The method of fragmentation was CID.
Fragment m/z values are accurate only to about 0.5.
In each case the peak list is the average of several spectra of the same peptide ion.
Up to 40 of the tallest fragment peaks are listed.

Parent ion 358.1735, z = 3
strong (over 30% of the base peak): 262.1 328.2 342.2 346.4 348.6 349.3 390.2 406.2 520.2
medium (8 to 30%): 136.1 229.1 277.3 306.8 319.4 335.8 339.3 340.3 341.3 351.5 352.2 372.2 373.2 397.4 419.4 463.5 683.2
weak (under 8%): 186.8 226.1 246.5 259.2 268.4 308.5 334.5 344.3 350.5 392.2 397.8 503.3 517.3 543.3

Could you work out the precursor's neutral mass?
The value is 1071.499 Da, the product of (m/z − 1.00728) and 3.

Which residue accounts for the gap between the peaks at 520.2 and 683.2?
The gap equals 163.0 and corresponds to tyrosine (Y), which has a residue mass of 163.1.

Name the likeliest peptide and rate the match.
DKEFYQSR
Conf.: high

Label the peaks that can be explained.
m/z 136.1: imm Y
m/z 226.1: b2-H2O
m/z 262.1: y2
m/z 277.3: y4^2+
m/z 342.2: b5^2+
m/z 352.2: precursor-H2O^3+
m/z 372.2: y3-H2O
m/z 390.2: y3
m/z 406.2: b6^2+
m/z 520.2: b4
m/z 683.2: b5

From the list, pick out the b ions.
b4, b5 and b6.